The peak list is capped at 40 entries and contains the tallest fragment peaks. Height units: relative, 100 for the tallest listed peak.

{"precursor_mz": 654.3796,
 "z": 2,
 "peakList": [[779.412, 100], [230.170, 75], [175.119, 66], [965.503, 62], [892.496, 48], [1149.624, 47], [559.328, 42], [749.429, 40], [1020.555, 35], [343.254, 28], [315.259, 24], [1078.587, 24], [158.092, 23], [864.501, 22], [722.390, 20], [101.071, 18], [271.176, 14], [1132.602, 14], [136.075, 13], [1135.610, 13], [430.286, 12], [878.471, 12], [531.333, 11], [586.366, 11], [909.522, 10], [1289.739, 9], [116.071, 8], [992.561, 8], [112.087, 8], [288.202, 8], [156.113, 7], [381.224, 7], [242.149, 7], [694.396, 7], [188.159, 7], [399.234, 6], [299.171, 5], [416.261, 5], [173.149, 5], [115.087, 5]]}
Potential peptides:
#1 [TMT6plex]-LSEYGLQLR: near certain
Elemental formula: C56[13C]4H99N14[15N]O17
Precursor error: -0.1 ppm
Bonds covered: 8 of 8
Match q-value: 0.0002
Protein's organism: Staphylococcus aureus
Precursor neutral mass: 1306.745 Da
Interpreted peaks: 779.412 b5, 230.170 whole tag, 175.119 y1, 965.503 y8, 892.496 b6, 559.328 b3, 749.429 y6, 1020.555 b7, 343.254 b1, 315.259 a1, 158.092 y1-17, 864.501 a6, 722.390 b4, 101.071 imm Q, 271.176 y2-17, 136.075 imm Y, 430.286 b2, 878.471 y7, 531.333 a3, 586.366 y5, 992.561 a7, 112.087 imm R-17, 288.202 y2, 242.149 int. LQ, 694.396 a4, 399.234 y3-17, 299.171 int. GLQ, 416.261 y3

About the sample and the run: The sample originates from Staphylococcus aureus. Conditions of this sample: tmt mix: ticagrelor doses and temperatures (2D thermal proteome profiling). The digesting enzyme was trypsin. Data were collected on Q Exactive.